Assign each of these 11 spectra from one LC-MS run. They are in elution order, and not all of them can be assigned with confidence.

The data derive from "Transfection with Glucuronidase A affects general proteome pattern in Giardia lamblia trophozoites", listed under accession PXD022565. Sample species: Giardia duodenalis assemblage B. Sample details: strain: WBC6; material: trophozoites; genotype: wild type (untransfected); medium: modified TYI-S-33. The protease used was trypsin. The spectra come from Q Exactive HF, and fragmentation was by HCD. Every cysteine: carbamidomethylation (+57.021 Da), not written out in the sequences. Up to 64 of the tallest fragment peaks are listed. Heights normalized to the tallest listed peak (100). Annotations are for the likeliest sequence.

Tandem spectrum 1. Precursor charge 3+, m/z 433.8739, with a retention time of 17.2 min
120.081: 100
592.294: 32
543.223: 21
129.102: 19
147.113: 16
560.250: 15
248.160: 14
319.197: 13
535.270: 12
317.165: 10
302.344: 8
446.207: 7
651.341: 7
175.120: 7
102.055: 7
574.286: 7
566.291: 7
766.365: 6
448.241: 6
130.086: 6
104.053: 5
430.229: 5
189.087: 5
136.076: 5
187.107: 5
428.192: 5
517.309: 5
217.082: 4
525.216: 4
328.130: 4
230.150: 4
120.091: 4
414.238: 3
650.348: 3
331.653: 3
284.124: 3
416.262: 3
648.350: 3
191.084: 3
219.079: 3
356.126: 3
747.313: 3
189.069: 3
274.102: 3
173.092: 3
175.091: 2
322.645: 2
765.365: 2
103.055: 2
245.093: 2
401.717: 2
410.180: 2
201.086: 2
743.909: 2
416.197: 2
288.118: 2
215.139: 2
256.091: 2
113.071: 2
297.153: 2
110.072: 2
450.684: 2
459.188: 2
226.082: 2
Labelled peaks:
* 147.113 = y(1)
* 248.160 = y(2)
* 319.197 = y(3)
* 448.241 = y(4)
* 535.270 = y(5)
* 592.294 = y(6)
* 317.165 = b(3)
* 446.207 = b(4)
* 560.250 = b(5)
* 129.102 = y(1)-18
* 130.086 = y(1)-17
* 230.150 = y(2)-18
* 430.229 = y(4)-18
* 574.286 = y(6)-18
* 428.192 = b(4)-18
* 543.223 = b(5)-17
* 747.313 = b(7)-17
* 173.092 = int. AT
* 189.069 = int. GM
* 189.087 = int. SE-28
* 201.086 = int. EA
* 217.082 = int. SE
* 256.091 = int. GSE-18
* 274.102 = int. GSE
* 288.118 = int. SEA
* 102.055 = Imm-E
* 104.053 = Imm-M
* 120.081 = Imm-F
Best match: KGMENFGSEATK isolated at M+1
Estimated probability: 99%
Mods: none
Intensity explained: 73%
Bonds covered: 9 of 11
Precursor neutral mass: 1298.600 Da (M+1 peak)
Order not fixed by the main ion series: K1-M3

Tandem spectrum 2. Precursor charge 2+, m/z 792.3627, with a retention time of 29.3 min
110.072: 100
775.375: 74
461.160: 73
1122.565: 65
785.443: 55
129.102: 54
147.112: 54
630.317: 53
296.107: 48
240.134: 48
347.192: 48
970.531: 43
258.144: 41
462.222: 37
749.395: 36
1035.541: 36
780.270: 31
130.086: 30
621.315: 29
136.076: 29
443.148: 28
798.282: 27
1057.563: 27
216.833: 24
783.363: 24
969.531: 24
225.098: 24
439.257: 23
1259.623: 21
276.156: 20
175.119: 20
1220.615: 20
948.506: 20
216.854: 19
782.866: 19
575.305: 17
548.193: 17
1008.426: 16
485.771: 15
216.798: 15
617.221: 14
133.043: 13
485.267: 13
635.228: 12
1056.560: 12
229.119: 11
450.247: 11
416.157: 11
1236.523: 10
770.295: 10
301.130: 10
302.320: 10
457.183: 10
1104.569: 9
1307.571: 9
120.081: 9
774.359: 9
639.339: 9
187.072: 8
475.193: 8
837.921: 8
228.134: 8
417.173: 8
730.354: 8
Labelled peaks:
* 147.112 = y(1)
* 276.156 = y(2)
* 347.192 = y(3)
* 462.222 = y(4)
* 575.305 = y(5)
* 785.443 = y(7)
* 948.506 = y(8)
* 1035.541 = y(9)
* 1122.565 = y(10)
* 1259.623 = y(11)
* 630.317 = y(11)^2+
* 461.160 = b(3)
* 548.193 = b(4)
* 635.228 = b(5)
* 798.282 = b(6)
* 1008.426 = b(8)
* 1236.523 = b(10)
* 1307.571 = b(11)
* 129.102 = y(1)-18
* 130.086 = y(1)-17
* 258.144 = y(2)-18
* 1104.569 = y(10)-18
* 621.315 = y(11)-18^2+
* 443.148 = b(3)-18
* 617.221 = b(5)-18
* 780.270 = b(6)-18
* 133.043 = a(1)
* 296.107 = a(2)
* 770.295 = a(6)
* 782.866 = prec-18^2+
* 783.363 = prec-17^2+
* 187.072 = int. DA
* 225.098 = int. HS
* 229.119 = int. LD
* 301.130 = int. YH
* 439.257 = int. PLLD
* 475.193 = int. YHSS
* 639.339 = int. PLLDAE
* 110.072 = Imm-H
* 136.076 = Imm-Y
Best match: CYHSSYPLLDAEK isolated at M+1
Estimated probability: 99%
Mods: only the fixed ones
Intensity explained: 71%
Bonds covered: 10 of 12
Precursor neutral mass: 1582.711 Da (M+1 peak)
Order not fixed by the main ion series: C1-Y2, P7-L8

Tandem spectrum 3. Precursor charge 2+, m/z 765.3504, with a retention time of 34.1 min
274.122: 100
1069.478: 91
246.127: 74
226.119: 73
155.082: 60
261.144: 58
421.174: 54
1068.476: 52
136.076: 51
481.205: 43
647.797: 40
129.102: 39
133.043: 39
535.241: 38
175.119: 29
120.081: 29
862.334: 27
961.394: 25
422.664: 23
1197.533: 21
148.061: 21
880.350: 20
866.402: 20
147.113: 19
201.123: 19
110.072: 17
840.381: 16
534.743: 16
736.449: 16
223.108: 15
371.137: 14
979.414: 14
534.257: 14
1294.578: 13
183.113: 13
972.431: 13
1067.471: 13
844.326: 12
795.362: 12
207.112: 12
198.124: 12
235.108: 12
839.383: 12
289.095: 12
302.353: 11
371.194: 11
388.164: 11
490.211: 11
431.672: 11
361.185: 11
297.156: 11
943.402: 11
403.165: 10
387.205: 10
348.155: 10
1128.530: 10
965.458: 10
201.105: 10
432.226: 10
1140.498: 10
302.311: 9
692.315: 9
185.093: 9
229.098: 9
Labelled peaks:
* 175.119 = y(1)
* 692.315 = y(6)
* 839.383 = y(7)
* 1067.471 = y(9)
* 235.108 = b(2)
* 207.112 = a(2)
* 120.081 = Imm-F
* 136.076 = Imm-Y
* 840.381 = y(7) 13C
* 1068.476 = y(9) 13C
* 1069.478 = y(9) 13C2
Best match: YAPGAPMFMNNGTR isolated at M+3
Estimated probability: 70%
Precursor neutral mass: 1528.686 Da (M+3 peak)

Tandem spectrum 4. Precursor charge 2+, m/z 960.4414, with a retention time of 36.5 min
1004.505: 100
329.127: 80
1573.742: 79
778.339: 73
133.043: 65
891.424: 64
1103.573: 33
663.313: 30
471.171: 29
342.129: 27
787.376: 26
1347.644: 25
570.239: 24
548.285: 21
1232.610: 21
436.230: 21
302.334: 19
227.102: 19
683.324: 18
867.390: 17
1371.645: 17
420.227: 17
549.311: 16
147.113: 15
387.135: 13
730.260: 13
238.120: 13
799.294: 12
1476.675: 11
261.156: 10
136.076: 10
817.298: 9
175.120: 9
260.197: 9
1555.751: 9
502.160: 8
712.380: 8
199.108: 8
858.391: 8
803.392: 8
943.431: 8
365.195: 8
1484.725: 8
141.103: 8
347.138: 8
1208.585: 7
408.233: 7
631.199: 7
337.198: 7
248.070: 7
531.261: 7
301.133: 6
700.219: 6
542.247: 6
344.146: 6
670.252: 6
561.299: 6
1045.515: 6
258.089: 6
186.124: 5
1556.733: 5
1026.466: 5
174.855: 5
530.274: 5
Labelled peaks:
* 147.113 = y(1)
* 260.197 = y(2)
* 420.227 = y(3)
* 548.285 = y(4)
* 663.313 = y(5)
* 778.339 = y(6)
* 891.424 = y(7)
* 1004.505 = y(8)
* 1103.573 = y(9)
* 1232.610 = y(10)
* 1347.644 = y(11)
* 1476.675 = y(12)
* 1573.742 = y(13)
* 787.376 = y(13)^2+
* 867.390 = y(14)^2+
* 347.138 = b(3)
* 817.298 = b(7)
* 530.274 = y(4)-18
* 531.261 = y(4)-17
* 858.391 = y(14)-18^2+
* 329.127 = b(3)-18
* 670.252 = b(6)-18
* 799.294 = b(7)-18
* 199.108 = int. PE-28
* 227.102 = int. PE
* 248.070 = int. SC
* 258.089 = int. CP
* 342.129 = int. PED
* 344.146 = int. DEV
* 387.135 = int. CPE
* 471.171 = int. PEDE
* 502.160 = int. CPED
* 570.239 = int. PEDEV
* 683.324 = int. PEDEVL
* 133.043 = Imm-C(cam)
Best match: VSCPEDEVLIDDQCIK
Estimated probability: 99%
Mods: only the fixed ones
Intensity explained: 78%
Bonds covered: 14 of 15
Precursor neutral mass: 1918.868 Da
Order not fixed by the main ion series: V1-S2

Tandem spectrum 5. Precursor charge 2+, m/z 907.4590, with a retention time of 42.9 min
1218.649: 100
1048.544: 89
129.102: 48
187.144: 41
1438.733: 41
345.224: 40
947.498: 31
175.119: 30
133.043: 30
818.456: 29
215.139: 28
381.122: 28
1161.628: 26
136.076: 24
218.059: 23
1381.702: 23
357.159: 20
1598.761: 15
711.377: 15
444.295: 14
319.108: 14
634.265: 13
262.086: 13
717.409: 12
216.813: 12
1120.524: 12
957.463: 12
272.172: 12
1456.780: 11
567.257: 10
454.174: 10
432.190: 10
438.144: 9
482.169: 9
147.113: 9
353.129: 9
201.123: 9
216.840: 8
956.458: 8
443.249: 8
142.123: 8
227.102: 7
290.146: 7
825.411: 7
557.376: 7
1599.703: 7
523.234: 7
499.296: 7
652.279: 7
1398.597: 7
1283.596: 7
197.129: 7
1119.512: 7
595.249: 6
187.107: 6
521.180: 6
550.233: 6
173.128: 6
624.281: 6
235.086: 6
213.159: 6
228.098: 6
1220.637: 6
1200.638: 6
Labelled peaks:
* 175.119 = y(1)
* 345.224 = y(3)
* 444.295 = y(4)
* 557.376 = y(5)
* 717.409 = y(6)
* 818.456 = y(7)
* 947.498 = y(8)
* 1048.544 = y(9)
* 1161.628 = y(10)
* 1218.649 = y(11)
* 1381.702 = y(12)
* 1438.733 = y(13)
* 1598.761 = y(14)
* 215.139 = b(2)
* 432.190 = b(4)
* 595.249 = b(5)
* 652.279 = b(6)
* 1200.638 = y(11)-18
* 197.129 = b(2)-18
* 357.159 = b(3)-18
* 634.265 = b(6)-18
* 187.144 = a(2)
* 567.257 = a(5)
* 624.281 = a(6)
* 213.159 = int. LV
* 218.059 = int. CG
* 262.086 = int. TC
* 319.108 = int. TCG
* 381.122 = int. CGY
* 438.144 = int. CGYG
* 482.169 = int. TCGY
* 133.043 = Imm-C(cam)
* 136.076 = Imm-Y
Best match: ITCGYGLTETCLVGLR isolated at M+1
Estimated probability: 99%
Mods: only the fixed ones
Intensity explained: 72%
Bonds covered: 13 of 15
Precursor neutral mass: 1812.903 Da (M+1 peak)
Order not fixed by the main ion series: I1-T2, G14-L15

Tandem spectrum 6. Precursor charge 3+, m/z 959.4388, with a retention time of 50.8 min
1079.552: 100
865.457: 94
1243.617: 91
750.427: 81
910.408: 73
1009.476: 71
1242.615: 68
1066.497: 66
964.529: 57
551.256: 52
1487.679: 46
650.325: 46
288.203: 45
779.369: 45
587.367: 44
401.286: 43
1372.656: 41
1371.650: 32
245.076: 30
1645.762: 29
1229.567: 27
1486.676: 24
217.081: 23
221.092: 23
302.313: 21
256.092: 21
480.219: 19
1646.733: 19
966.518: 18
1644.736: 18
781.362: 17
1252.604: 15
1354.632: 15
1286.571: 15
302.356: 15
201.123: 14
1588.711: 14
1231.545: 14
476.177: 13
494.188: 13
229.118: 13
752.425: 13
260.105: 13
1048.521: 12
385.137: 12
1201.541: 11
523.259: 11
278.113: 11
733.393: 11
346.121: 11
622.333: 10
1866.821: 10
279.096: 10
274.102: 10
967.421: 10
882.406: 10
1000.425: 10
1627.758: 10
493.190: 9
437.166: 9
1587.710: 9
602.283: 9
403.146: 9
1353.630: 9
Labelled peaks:
* 288.203 = y(2)
* 401.286 = y(3)
* 587.367 = y(4)
* 750.427 = y(5)
* 865.457 = y(6)
* 964.529 = y(7)
* 1079.552 = y(8)
* 1242.615 = y(9)
* 1371.650 = y(10)
* 1486.676 = y(11)
* 1587.710 = y(12)
* 1644.736 = y(13)
* 882.406 = y(23)^3+
* 229.118 = b(2)
* 480.219 = b(5)
* 551.256 = b(6)
* 650.325 = b(7)
* 779.369 = b(8)
* 910.408 = b(9)
* 1009.476 = b(10)
* 1066.497 = b(11)
* 1229.567 = b(12)
* 1286.571 = b(13)
* 733.393 = y(5)-17
* 1353.630 = y(10)-18
* 1354.632 = y(10)-17
* 201.123 = a(2)
* 523.259 = a(6)
* 622.333 = a(7)
* 217.081 = int. TD
* 221.092 = int. GY
* 245.076 = int. DE
* 256.092 = int. GTD-18
* 274.102 = int. GTD
* 278.113 = int. GYG
* 279.096 = int. YD
* 346.121 = int. TDE
* 403.146 = int. GTDE
* 437.166 = int. YGTD
* 493.190 = int. YDVD
* 1243.617 = y(9) 13C
* 1372.656 = y(10) 13C
* 1487.679 = y(11) 13C
* 1588.711 = y(12) 13C
Best match: VEGGHAVEMVGYGTDEYDVDYWIIR isolated at M+3
Estimated probability: 99%
Mods: none
Intensity explained: 84%
Bonds covered: 20 of 24
Precursor neutral mass: 2875.295 Da (M+3 peak)
Order not fixed by the main ion series: V1-E2, G3-H5, I24-R25

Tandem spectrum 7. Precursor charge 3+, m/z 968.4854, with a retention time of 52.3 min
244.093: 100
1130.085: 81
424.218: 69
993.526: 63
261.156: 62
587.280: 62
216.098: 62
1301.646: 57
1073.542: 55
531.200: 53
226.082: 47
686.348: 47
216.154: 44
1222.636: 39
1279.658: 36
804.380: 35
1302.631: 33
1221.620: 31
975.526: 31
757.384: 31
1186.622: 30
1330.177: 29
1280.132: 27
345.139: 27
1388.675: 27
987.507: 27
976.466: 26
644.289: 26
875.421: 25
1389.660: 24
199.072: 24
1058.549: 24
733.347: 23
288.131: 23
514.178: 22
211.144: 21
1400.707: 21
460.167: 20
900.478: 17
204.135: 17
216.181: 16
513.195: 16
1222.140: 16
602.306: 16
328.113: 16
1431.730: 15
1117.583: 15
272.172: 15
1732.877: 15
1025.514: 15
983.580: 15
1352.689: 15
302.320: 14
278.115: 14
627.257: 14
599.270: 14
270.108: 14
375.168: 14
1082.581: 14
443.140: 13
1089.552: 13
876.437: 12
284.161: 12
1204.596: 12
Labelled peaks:
* 204.135 = y(2)
* 261.156 = y(3)
* 424.218 = y(4)
* 587.280 = y(5)
* 686.348 = y(6)
* 900.478 = y(8)
* 987.507 = y(9)
* 1058.549 = y(10)
* 1221.620 = y(11)
* 1431.730 = y(13)
* 1732.877 = y(16)
* 993.526 = y(18)^2+
* 1073.542 = y(19)^2+
* 1130.085 = y(20)^2+
* 1186.622 = y(21)^2+
* 1222.140 = y(22)^2+
* 1279.658 = y(23)^2+
* 1330.177 = y(24)^2+
* 244.093 = b(2)
* 345.139 = b(3)
* 460.167 = b(4)
* 531.200 = b(5)
* 644.289 = b(6)
* 1204.596 = y(11)-17
* 602.306 = y(11)-18^2+
* 226.082 = b(2)-18
* 328.113 = b(3)-17
* 443.140 = b(4)-17
* 513.195 = b(5)-18
* 514.178 = b(5)-17
* 627.257 = b(6)-17
* 216.098 = a(2)
* 211.144 = int. PL
* 278.115 = int. YGG
* 1222.636 = y(22)^2+ 13C
Best match: NETDAILCPRPGFPLYASTIVYYGGK isolated at M+1
Estimated probability: 99%
Mods: only the fixed ones
Intensity explained: 65%
Bonds covered: 18 of 25
Precursor neutral mass: 2902.434 Da (M+1 peak)
Order not fixed by the main ion series: N1-E2, P9-R10, P11-F13, P14-L15, T19-I20, G25-K26

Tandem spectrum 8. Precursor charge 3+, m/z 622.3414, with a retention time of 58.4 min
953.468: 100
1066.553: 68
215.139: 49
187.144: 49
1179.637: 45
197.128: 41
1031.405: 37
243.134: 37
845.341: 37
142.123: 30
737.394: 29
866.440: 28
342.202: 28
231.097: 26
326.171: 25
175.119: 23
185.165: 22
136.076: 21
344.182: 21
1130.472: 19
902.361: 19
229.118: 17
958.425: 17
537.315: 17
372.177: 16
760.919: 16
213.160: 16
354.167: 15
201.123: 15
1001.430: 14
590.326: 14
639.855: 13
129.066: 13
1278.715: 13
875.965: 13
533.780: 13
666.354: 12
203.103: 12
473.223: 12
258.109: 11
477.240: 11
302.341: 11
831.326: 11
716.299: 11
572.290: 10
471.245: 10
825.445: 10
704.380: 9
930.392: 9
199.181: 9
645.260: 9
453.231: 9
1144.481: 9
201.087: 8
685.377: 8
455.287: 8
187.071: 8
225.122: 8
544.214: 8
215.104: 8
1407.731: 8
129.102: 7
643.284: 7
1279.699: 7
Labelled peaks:
* 175.119 = y(1)
* 537.315 = y(4)
* 666.354 = y(5)
* 737.394 = y(6)
* 866.440 = y(7)
* 953.468 = y(8)
* 477.240 = y(8)^2+
* 1066.553 = y(9)
* 533.780 = y(9)^2+
* 1179.637 = y(10)
* 590.326 = y(10)^2+
* 1278.715 = y(11)
* 639.855 = y(11)^2+
* 704.380 = y(12)^2+
* 760.919 = y(13)^2+
* 825.445 = y(14)^2+
* 875.965 = y(15)^2+
* 215.139 = b(2)
* 344.182 = b(3)
* 685.377 = b(6)
* 197.128 = b(2)-18
* 326.171 = b(3)-18
* 187.144 = a(2)
* 185.165 = int. VL-28
* 201.087 = int. EA
* 201.123 = int. LS
* 203.103 = int. TE-28
* 213.160 = int. VL
* 225.122 = int. EL-18
* 229.118 = int. EV
* 231.097 = int. TE
* 243.134 = int. EL
* 342.202 = int. LEV
* 354.167 = int. ELE-18
* 372.177 = int. ELE
* 455.287 = int. LEVL
* 471.245 = int. ELEV
* 473.223 = int. TELE
Best match: ITELEVLLSEAESFKR isolated at M+1
Estimated probability: 99%
Mods: none
Intensity explained: 71%
Bonds covered: 13 of 15
Precursor neutral mass: 1864.002 Da (M+1 peak)
Order not fixed by the main ion series: S13-K15

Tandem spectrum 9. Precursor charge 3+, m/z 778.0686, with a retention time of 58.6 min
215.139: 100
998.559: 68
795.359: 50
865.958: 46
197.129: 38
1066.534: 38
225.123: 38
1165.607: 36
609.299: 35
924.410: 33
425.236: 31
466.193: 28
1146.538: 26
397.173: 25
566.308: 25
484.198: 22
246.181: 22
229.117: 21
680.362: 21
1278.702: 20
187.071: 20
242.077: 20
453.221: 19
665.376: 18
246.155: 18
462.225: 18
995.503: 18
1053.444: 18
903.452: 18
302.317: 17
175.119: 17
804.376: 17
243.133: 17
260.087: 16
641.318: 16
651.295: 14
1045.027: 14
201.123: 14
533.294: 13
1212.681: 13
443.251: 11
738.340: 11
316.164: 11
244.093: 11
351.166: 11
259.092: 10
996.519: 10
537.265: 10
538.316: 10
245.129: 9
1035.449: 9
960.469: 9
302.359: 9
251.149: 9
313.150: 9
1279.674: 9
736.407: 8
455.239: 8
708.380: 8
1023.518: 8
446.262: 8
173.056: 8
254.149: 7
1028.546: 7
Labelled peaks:
* 246.181 = y(2)
* 446.262 = y(4)
* 533.294 = y(5)
* 680.362 = y(6)
* 995.503 = y(9)
* 1066.534 = y(10)
* 1165.607 = y(11)
* 1278.702 = y(12)
* 708.380 = y(13)^2+
* 865.958 = y(16)^2+
* 1045.027 = y(20)^2+
* 243.133 = b(2)
* 225.123 = b(2)-18
* 397.173 = b(4)-18
* 484.198 = b(5)-18
* 215.139 = a(2)
* 242.077 = int. GDS-18
* 260.087 = int. GDS
* 316.164 = int. PFA
* 453.221 = int. PFAH
* 566.308 = int. PFAHL
* 665.376 = int. PFAHLV
Best match: ELGDSVPFAHLVASEVFSAEVK isolated at M+1
Estimated probability: 99%
Mods: none
Intensity explained: 43%
Bonds covered: 11 of 21
Precursor neutral mass: 2331.184 Da (M+1 peak)
Order not fixed by the main ion series: E1-L2, G3-V6, P7-A9, S14-V16, A19-E20, V21-K22

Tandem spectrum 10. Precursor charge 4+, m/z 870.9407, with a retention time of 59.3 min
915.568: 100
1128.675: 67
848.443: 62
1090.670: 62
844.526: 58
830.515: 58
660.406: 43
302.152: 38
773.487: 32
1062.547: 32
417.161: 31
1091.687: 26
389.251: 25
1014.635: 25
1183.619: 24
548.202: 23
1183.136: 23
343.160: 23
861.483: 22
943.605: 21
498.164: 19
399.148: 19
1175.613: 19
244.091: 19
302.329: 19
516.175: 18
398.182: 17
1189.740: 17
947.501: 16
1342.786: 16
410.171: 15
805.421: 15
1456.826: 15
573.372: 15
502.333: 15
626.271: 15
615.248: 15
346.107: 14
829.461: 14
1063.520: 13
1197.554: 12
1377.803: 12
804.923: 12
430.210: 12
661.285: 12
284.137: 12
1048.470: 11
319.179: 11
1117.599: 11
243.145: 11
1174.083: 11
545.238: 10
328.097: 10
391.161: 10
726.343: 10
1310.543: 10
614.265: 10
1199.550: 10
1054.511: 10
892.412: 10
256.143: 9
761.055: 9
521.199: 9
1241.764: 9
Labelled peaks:
* 389.251 = y(3)
* 502.333 = y(4)
* 573.372 = y(5)
* 660.406 = y(6)
* 773.487 = y(7)
* 844.526 = y(8)
* 915.568 = y(9)
* 1014.635 = y(10)
* 1128.675 = y(11)
* 1241.764 = y(12)
* 1342.786 = y(13)
* 1456.826 = y(14)
* 1183.136 = y(21)^2+
* 302.152 = b(3)
* 430.210 = b(4)
* 545.238 = b(5)
* 861.483 = y(16)-18^2+
* 284.137 = b(3)-18
* 343.160 = int. VQD
* 391.161 = int. QDF
* 398.182 = int. PHY
* 410.171 = int. DFF
* 626.271 = int. PHYNN
Best match: MAVQDFFFQPHYNNPWNTLNVAAISAINKK isolated at M+2
Estimated probability: 80%
Close rivals: MAVQDFFFQPHYN[Deamidated]NPWNTLNVAAISAINKK isolated at M+1, probability 5%; MAVQDFFFQPHYNN[Deamidated]PWNTLNVAAISAINKK isolated at M+1, probability 5%
Precursor neutral mass: 3479.734 Da (M+2 peak)

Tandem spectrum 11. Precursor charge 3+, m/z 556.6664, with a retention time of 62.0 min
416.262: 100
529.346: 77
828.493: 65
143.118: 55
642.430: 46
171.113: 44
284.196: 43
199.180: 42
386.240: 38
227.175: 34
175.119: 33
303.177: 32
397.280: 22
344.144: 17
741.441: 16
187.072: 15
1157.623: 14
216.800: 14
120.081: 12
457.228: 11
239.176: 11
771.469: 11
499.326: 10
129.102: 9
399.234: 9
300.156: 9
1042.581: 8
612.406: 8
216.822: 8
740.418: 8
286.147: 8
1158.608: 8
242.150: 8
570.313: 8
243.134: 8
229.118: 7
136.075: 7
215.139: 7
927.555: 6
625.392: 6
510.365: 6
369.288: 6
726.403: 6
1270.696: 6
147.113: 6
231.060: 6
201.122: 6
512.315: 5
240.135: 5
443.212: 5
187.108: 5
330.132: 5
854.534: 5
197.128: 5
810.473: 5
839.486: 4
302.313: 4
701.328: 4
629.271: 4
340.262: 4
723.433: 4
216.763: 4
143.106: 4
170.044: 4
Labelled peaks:
* 175.119 = y(1)
* 303.177 = y(2)
* 416.262 = y(3)
* 529.346 = y(4)
* 642.430 = y(5)
* 771.469 = y(6)
* 386.240 = y(6)^2+
* 828.493 = y(7)
* 927.555 = y(8)
* 1042.581 = y(9)
* 1157.623 = y(10)
* 1270.696 = y(11)
* 171.113 = b(2)
* 284.196 = b(3)
* 397.280 = b(4)
* 510.365 = b(5)
* 625.392 = b(6)
* 740.418 = b(7)
* 839.486 = b(8)
* 286.147 = y(2)-17
* 399.234 = y(3)-17
* 512.315 = y(4)-17
* 143.118 = a(2)
* 369.288 = a(4)
* 187.072 = int. GE
* 199.180 = int. IL-28
* 201.122 = int. LD-28
* 215.139 = int. EL-28
* 227.175 = int. IL
* 229.118 = int. LD
* 231.060 = int. DD
* 242.150 = int. LQ
* 243.134 = int. EL
* 300.156 = int. GEL
* 330.132 = int. DDV
* 340.262 = int. ILL
* 344.144 = int. LDD
* 443.212 = int. LDDV
* 457.228 = int. LLDD
Best match: AVILLDDVGELILQR isolated at M+1
Estimated probability: 99%
Mods: none
Intensity explained: 83%
Bonds covered: 13 of 14
Precursor neutral mass: 1666.977 Da (M+1 peak)
Order not fixed by the main ion series: A1-V2